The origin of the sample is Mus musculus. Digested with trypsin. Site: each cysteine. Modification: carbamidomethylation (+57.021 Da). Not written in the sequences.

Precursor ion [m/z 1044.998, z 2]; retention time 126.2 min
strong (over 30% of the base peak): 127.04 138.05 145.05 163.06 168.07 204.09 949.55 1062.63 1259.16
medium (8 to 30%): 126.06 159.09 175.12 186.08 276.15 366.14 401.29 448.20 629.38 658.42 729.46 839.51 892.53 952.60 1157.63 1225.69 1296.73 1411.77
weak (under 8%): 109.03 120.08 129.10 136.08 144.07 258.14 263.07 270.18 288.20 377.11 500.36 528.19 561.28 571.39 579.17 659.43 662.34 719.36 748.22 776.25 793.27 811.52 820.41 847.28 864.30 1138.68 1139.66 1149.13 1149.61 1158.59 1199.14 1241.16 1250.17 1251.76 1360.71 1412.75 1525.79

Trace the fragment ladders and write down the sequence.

Given a precursor m/z of 1044.998 and a charge of 2+, the neutral mass equals 2087.981 Da.

y series (read from the C-terminus; start 19.018, water plus a proton):
y1 175.12: +156.10 = R
y2 288.20: +113.08 = L/I
y3 401.29: +113.09 = L/I
y4 500.36: +99.07 = V
y5 571.39: +71.03 = A
y6 658.42: +87.03 = S
y7 729.46: +71.04 = A
y8 892.53: +163.07 = Y
y9 949.55: +57.02 = G
y10 1062.63: +113.08 = L/I
y11 1225.69: +163.06 = Y
y12 1296.73: +71.04 = A
y13 1411.77: +115.04 = D
Last y -> MH+ (whole peptide): 677.22 = a gap (residues unknown)

b-ion ladder, read starting at the N-terminus, from a single proton (1.007):
b? 793.27: +792.26 = a gap (residues unknown)
b? 864.30: +71.03 = A

Partial sequence: [677.22]DAYLGYASAVLLR. Read L as L or I.

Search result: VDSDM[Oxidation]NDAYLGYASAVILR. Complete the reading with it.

The gap of 677.22 is VDSDM[Oxidation]N, calculated 677.233.
Calculated mass 2087.983 Da; observed 2087.981 Da.

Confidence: 99%
Assigned peaks: 136.08 -> imm(Y) | 175.12 -> y1 | 258.14 -> int. SAV | 288.20 -> y2 | 377.11 -> int. DM[Oxidation]N | 401.29 -> y3 | 500.36 -> y4 | 571.39 -> y5 | 658.42 -> y6 | 729.46 -> y7 | 776.25 -> b7-NH3 | 793.27 -> b7 | 847.28 -> b8-NH3 | 864.30 -> b8 | 892.53 -> y8 | 949.55 -> y9 | 1062.63 -> y10 | 1225.69 -> y11 | 1296.73 -> y12 | 1411.77 -> y13 | 1525.79 -> y14